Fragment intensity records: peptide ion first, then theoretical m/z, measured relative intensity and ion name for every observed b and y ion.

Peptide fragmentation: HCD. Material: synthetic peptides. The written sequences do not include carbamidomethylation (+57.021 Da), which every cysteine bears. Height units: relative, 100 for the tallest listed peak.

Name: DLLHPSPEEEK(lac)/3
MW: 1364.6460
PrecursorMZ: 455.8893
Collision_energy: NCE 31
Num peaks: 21
110.071 100 y1^2
229.118 56 b2
239.113 1 y3^2
240.134 7 b4^2
342.202 12 b3
348.177 32 y2
352.161 26 y5^2
395.677 2 y6^2
444.203 23 y7^2
477.219 14 y3
479.261 11 b4
512.733 22 y8^2
569.275 16 y9^2
576.314 1 b5
606.262 22 y4
625.817 1 y10^2
663.346 1 b6
703.314 54 y5
790.346 17 y6
887.399 92 y7
1024.458 3 y8

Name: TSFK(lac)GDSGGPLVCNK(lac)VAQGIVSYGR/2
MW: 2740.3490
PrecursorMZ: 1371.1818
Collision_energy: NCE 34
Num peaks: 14
175.119 26 y1
232.140 35 y2
395.204 25 y3
482.236 94 y4
581.304 56 y5
694.388 13 y6
751.410 53 y7
879.468 33 y8
950.505 100 y9
1049.574 39 y10
1119.532 12 b11
1363.733 12 y12
1889.990 11 y17
1947.012 12 y18

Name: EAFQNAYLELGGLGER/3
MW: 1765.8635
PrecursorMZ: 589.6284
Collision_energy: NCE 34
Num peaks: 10
175.119 96 y1
181.095 10 y3^2
201.087 16 b2
361.183 7 y3
588.310 33 y6
589.314 22 y11^2
590.257 100 b5
701.394 20 y7
830.437 14 y8
943.521 10 y9

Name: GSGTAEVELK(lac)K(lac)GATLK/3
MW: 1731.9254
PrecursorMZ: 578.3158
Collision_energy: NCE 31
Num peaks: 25
145.061 15 b2
147.113 78 y1
202.082 7 b3
260.197 12 y2
303.130 6 b4
345.213 25 y6^2
361.245 26 y3
432.282 9 y4
445.271 12 y7^2
489.303 100 y5
501.813 16 y8^2
566.335 15 y9^2
602.278 4 b7
615.869 1 y10^2
622.822 2 b11^2
680.390 2 y11^2
689.419 58 y6
731.321 9 b8
889.535 26 y7
1002.619 29 y8
1044.521 3 b10
1131.662 14 y9
1230.730 3 y10
1301.658 1 b12
1372.695 3 b13

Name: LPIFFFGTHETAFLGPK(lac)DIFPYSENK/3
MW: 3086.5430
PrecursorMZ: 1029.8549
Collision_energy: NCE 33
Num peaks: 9
147.113 27 y1
211.144 74 b2
261.156 29 y2
477.230 40 y4
737.346 100 y6
884.415 62 y7
1112.526 40 y9
1349.683 39 b23^2
1508.757 32 b13

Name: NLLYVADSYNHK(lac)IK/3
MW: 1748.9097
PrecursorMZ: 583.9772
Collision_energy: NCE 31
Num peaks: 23
147.113 30 y1
228.134 100 b2
260.197 12 y2
341.218 55 b3
356.211 3 y5^2
460.313 10 y3
481.259 30 y7^2
504.282 3 b4
538.772 16 y8^2
574.291 41 y9^2
597.372 27 y4
623.825 55 y10^2
705.357 37 y11^2
711.415 25 y5
761.899 33 y12^2
818.441 2 y13^2
874.478 16 y6
961.510 28 y7
1076.537 29 y8
1147.574 56 y9
1153.552 1 b10
1246.643 28 y10
1409.706 2 y11

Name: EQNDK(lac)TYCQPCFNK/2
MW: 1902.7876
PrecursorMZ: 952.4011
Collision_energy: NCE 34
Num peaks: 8
147.113 29 y1
258.108 49 b2
261.156 100 y2
372.151 17 b3
408.224 88 y3
687.294 11 b5
1532.651 23 y11
1646.694 14 y12

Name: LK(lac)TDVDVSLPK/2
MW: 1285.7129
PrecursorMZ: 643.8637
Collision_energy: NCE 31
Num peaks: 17
147.113 57 y1
244.166 96 y2
314.207 66 b2
444.282 13 y4
465.743 2 b8^2
522.285 4 b9^2
530.282 9 b4
543.350 19 y5
587.322 23 y10^2
629.350 4 b5
658.377 14 y6
757.445 19 y7
843.446 4 b7
872.472 11 y8
930.478 5 b8
973.520 100 y9
1173.636 3 y10

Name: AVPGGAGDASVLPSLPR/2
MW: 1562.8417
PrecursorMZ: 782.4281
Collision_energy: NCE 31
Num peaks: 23
171.113 10 b2
175.119 16 y1
268.166 1 b3
272.172 14 y2
325.187 1 b4
382.208 1 b5
453.246 2 b6
472.288 7 y4
556.309 1 y11^2
569.341 55 y5
682.425 19 y6
696.331 4 b9
697.375 100 y15^2
781.493 7 y7
868.525 25 y8
939.562 18 y9
995.516 1 b12
1054.589 6 y10
1111.611 21 y11
1182.648 7 y12
1239.669 10 y13
1296.691 15 y14
1393.743 8 y15